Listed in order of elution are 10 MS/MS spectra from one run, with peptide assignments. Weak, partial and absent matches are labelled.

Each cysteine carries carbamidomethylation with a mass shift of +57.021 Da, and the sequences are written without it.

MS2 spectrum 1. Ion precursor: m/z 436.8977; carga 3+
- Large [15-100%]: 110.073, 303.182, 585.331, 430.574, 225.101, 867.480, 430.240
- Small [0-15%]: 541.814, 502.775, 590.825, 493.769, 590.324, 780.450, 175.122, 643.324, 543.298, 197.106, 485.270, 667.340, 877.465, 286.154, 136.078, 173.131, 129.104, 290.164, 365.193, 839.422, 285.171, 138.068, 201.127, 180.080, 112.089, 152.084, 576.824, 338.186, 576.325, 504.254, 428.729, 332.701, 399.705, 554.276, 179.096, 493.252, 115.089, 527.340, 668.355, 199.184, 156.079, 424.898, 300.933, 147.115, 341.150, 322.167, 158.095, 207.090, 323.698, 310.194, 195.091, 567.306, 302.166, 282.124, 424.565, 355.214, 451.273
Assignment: KM[Oxidation]IDYVSTHAK, more likely than not
Neutral mass: 1307.671 Da
Fragment matches: 147.115 y1+; 355.214 y3+; 543.298 y5+; 504.254 b4+; 338.186 y3-NH3+; 110.073 Imm-H; 136.078 Imm-Y

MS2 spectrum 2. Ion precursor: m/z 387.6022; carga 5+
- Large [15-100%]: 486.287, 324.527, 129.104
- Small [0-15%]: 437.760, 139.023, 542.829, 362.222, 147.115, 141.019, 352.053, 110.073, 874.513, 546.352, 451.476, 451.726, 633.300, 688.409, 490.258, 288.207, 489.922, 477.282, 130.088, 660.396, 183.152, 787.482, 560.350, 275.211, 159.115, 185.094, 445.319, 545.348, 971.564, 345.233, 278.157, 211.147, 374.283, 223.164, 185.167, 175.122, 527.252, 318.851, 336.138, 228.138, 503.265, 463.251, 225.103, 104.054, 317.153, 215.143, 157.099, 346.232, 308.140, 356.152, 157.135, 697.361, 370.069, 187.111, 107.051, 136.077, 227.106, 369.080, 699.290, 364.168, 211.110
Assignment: LESHPEHVIMKPEEMK, highly likely
Molecular formula: C84H136N22O26S2 | Calculated mass: 1932.9438 Da | Bond coverage: 5 of 15 | Taxon: Brochothrix thermosphacta | Neutral mass: 1932.975 Da
Fragment matches: 147.115 y1+; 278.157 y2+; 633.300 y5+; 317.153 y5++; 503.265 y8++; 489.922 y12+++; 129.104 y1-H2O+; 130.088 y1-NH3+; 215.143 a2+; 104.054 Imm-M; 110.073 Imm-H; 490.258 y12+++ isotope

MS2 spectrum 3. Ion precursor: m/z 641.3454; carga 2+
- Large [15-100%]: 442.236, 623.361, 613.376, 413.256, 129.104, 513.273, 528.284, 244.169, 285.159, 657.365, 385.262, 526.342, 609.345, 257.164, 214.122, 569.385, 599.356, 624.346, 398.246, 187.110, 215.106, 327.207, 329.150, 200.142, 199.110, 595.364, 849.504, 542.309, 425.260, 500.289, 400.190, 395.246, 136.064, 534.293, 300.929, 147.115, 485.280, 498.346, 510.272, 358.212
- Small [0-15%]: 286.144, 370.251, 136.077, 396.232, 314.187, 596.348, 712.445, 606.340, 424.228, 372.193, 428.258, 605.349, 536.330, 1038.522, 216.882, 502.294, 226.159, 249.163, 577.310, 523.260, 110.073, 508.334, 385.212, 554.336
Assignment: DVAM[Oxidation]HIAAVNPK, highly likely
Molecular formula: C55H92N16O17S | Calculated mass: 1280.6547 Da | Bond coverage: 8 of 11 | Taxon: Brochothrix thermosphacta | Neutral mass: 1280.676 Da
Fragment matches: 147.115 y1+; 244.169 y2+; 358.212 y3+; 599.356 y6+; 712.445 y7+; 849.504 y8+; 425.260 y8++; 534.293 y10++; 215.106 b2+; 286.144 b3+; 1038.522 b10+; 129.104 y1-H2O+; 226.159 y2-H2O+; 502.294 y10-CH4SO++; 187.110 a2+; 609.345 prec-CH4SO++; 110.073 Imm-H

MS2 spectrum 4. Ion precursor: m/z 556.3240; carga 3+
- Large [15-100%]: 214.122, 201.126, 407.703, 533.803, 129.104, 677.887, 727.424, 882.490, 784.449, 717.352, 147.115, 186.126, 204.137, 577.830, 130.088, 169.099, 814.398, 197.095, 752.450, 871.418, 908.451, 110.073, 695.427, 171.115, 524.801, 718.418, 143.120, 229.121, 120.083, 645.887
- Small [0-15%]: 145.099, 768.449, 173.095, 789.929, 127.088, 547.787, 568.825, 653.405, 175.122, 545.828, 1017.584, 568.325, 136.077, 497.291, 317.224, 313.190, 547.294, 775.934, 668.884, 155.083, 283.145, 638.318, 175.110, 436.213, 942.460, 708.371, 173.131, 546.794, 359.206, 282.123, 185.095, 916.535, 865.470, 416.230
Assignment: VNVSIHTAKPGM[Oxidation]VIGK, almost certain
Molecular formula: C73H127N21O21S | Calculated mass: 1665.9236 Da | Bond coverage: 10 of 15 | Taxon: Brochothrix thermosphacta | Neutral mass: 1665.950 Da
Fragment matches: 147.115 y1+; 204.137 y2+; 317.224 y3+; 359.206 y7++; 916.535 y9+; 1017.584 y10+; 577.830 y11++; 677.887 y13++; 727.424 y14++; 784.449 y15++; 214.122 b2+; 313.190 b3+; 129.104 y1-H2O+; 130.088 y1-NH3+; 653.405 y7-CH4SO+; 545.828 y11-CH4SO++; 568.825 y11-H2O++; 645.887 y13-CH4SO++; 668.884 y13-H2O++; 695.427 y14-CH4SO++; 718.418 y14-H2O++; 752.450 y15-CH4SO++; 775.934 y15-NH3++; 197.095 b2-NH3+; 186.126 a2+; 110.073 Imm-H

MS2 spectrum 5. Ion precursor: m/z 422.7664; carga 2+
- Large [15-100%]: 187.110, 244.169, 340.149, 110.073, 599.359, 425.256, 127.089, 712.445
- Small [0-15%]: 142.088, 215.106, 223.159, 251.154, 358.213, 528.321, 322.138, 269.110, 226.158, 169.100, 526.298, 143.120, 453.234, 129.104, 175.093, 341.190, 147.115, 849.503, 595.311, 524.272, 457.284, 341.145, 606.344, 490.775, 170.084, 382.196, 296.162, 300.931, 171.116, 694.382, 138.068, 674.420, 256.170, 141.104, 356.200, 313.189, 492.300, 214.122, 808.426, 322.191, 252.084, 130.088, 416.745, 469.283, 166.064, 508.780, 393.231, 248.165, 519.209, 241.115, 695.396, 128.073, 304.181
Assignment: GLEVVVTK, highly likely
Molecular formula: C38H69N9O12 | Calculated mass: 843.5066 Da | Bond coverage: 3 of 7 | Taxon: Brochothrix thermosphacta | Neutral mass: 843.518 Da
Fragment matches: 147.115 y1+; 248.165 y2+; 674.420 y6+; 171.116 b2+; 130.088 y1-NH3+; 143.120 a2+

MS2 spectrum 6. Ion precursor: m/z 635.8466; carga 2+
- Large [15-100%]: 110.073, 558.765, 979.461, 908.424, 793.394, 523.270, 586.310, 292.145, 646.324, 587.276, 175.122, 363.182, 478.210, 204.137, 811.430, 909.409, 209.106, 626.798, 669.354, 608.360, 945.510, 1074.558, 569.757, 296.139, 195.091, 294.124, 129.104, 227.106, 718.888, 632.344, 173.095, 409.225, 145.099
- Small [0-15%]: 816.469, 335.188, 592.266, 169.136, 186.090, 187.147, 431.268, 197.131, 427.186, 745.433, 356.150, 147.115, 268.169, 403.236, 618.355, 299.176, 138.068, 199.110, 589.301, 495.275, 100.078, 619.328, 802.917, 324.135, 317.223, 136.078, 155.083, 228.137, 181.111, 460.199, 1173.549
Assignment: VPEEAIQELSR, highly likely
Molecular formula: C54H91N15O20 | Calculated mass: 1269.6565 Da | Bond coverage: 7 of 10 | Taxon: Brochothrix thermosphacta | Neutral mass: 1269.679 Da
Fragment matches: 175.122 y1+; 632.344 y5+; 745.433 y6+; 816.469 y7+; 945.510 y8+; 1074.558 y9+; 586.310 y10++; 197.131 b2+; 169.136 a2+

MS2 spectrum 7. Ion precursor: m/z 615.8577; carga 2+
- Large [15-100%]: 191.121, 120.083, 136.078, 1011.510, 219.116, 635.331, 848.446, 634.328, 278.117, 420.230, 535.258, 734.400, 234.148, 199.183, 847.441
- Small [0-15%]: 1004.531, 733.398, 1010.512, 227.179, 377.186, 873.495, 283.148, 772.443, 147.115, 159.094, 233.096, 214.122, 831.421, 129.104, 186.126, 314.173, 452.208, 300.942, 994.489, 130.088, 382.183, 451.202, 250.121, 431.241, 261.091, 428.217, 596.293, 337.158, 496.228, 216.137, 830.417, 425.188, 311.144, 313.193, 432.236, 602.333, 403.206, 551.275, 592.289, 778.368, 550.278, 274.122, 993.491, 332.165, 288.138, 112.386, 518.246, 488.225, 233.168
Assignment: LIMTGLENIAR, highly likely
Molecular formula: C53H95N15O16S | Calculated mass: 1229.6802 Da | Bond coverage: 4 of 10 | Neutral mass: 1229.701 Da
Fragment matches: 602.333 y5+; 772.443 y7+; 873.495 y8+; 1004.531 y9+; 227.179 b2+; 199.183 a2+
Likely also present: AFYNVVDWSK (2+), giving 147.115 y1+; 219.116 b2+; 234.148 y2+; 382.183 b3+; 420.230 y3+; 496.228 b4+; 535.258 y4+; 634.328 y5+; 733.398 y6+; 847.441 y7+; 1010.512 y8+

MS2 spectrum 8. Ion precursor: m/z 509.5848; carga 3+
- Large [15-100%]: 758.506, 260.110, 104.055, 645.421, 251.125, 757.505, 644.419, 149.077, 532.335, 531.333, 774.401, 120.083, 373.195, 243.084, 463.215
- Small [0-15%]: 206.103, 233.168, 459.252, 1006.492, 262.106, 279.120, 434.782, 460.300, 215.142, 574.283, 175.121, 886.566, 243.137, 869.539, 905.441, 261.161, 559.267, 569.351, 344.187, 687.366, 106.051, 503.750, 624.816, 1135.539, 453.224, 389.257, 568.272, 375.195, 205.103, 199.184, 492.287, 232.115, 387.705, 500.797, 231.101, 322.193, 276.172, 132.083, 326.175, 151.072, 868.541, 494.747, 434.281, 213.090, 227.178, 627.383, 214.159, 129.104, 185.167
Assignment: MFLETMSIDHFR, almost certain
Molecular formula: C68H103N17O19S2 | Calculated mass: 1525.7058 Da | Bond coverage: 10 of 11 | Taxon: Brochothrix thermosphacta | Neutral mass: 1525.733 Da
Fragment matches: 175.121 y1+; 322.193 y2+; 459.252 y3+; 574.283 y4+; 687.366 y5+; 344.187 y5++; 774.401 y6+; 387.705 y6++; 905.441 y7+; 453.224 y7++; 1006.492 y8+; 503.750 y8++; 1135.539 y9+; 568.272 y9++; 624.816 y10++; 279.120 b2+; 494.747 y8-H2O++; 559.267 y9-H2O++; 251.125 a2+; 104.055 Imm-M; 120.083 Imm-F
Likely also present: MQILAALTR (2+), giving 260.110 b2+; 276.172 y2+; 373.195 b3+; 389.257 y3+; 531.333 y5+; 644.419 y6+; 757.505 y7+

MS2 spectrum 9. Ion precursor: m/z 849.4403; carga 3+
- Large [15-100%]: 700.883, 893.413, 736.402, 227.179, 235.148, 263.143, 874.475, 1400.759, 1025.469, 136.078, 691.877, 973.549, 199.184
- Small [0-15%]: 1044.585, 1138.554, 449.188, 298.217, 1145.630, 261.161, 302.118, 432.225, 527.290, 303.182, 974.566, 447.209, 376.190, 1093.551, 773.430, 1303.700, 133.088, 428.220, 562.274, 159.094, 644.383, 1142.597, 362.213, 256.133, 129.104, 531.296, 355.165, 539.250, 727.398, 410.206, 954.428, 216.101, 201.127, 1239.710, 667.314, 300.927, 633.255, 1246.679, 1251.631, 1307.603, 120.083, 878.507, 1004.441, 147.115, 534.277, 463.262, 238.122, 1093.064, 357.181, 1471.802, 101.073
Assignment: YVVTWALGHLVTNAQPEQYDNK, highly likely
Molecular formula: C116H172N30O35 | Calculated mass: 2545.2601 Da | Bond coverage: 10 of 21 | Taxon: Brochothrix thermosphacta | Neutral mass: 2545.299 Da
Fragment matches: 147.115 y1+; 261.161 y2+; 376.190 y3+; 539.250 y4+; 667.314 y5+; 893.413 y7+; 447.209 y7++; 1307.603 y11+; 1093.064 y19++; 1142.597 y20++; 263.143 b2+; 362.213 b3+; 463.262 b4+; 1239.710 b11+; 129.104 y1-H2O+; 1004.441 y8-NH3+; 235.148 a2+; 355.165 QPE internal; 101.073 Imm-Q; 136.078 Imm-Y; 159.094 Imm-W
Likely also present: LLAPGTTAVTELVEQR (2+), giving 227.179 b2+; 298.217 b3+; 303.182 y2+; 432.225 y3+; 531.296 y4+; 644.383 y5+; 773.430 y6+; 874.475 y7+; 973.549 y8+; 1044.585 y9+; 1145.630 y10+; 1246.679 y11+; 1303.700 y12+; 1400.759 y13+; 1471.802 y14+

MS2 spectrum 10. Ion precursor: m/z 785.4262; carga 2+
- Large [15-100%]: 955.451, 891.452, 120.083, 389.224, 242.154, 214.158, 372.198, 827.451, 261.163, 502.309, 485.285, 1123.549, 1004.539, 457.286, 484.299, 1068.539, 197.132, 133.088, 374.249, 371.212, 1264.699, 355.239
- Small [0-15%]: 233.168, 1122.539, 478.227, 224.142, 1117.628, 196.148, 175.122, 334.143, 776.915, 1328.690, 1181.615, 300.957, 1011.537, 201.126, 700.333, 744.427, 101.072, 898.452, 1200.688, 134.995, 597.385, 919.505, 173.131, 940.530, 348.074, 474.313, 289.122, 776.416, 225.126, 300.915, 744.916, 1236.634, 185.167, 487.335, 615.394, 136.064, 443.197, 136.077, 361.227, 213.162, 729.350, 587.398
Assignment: QLFLLPELM[Oxidation]FM[Oxidation]R, almost certain
Molecular formula: C73H116N16O18S2 | Calculated mass: 1568.8095 Da | Bond coverage: 6 of 11 | Neutral mass: 1568.838 Da
Fragment matches: 175.122 y1+; 729.350 y5+; 955.451 y7+; 478.227 y7++; 1068.539 y8+; 1181.615 y9+; 1328.690 y10+; 242.154 b2+; 389.224 b3+; 502.309 b4+; 615.394 b5+; 891.452 y7-CH4SO+; 1004.539 y8-CH4SO+; 1117.628 y9-CH4SO+; 1264.699 y10-CH4SO+; 224.142 b2-H2O+; 225.126 b2-NH3+; 371.212 b3-H2O+; 372.198 b3-NH3+; 484.299 b4-H2O+; 485.285 b4-NH3+; 597.385 b5-H2O+; 101.072 a1+; 214.158 a2+; 361.227 a3+; 474.313 a4+; 587.398 a5+; 776.416 prec-H2O++; 776.915 prec-NH3++; 233.168 LF-CO internal; 261.163 LF internal; 374.249 LFL internal; 487.335 LFLL internal; 120.083 Imm-F

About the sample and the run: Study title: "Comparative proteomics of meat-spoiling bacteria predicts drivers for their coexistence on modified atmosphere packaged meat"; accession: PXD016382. Recorded for this sample: material: bacterial cells; medium: meat simulation medium; time: exponential growth phase. The protease used was trypsin. Fragmentation: HCD; instrument: Q Exactive HF-X.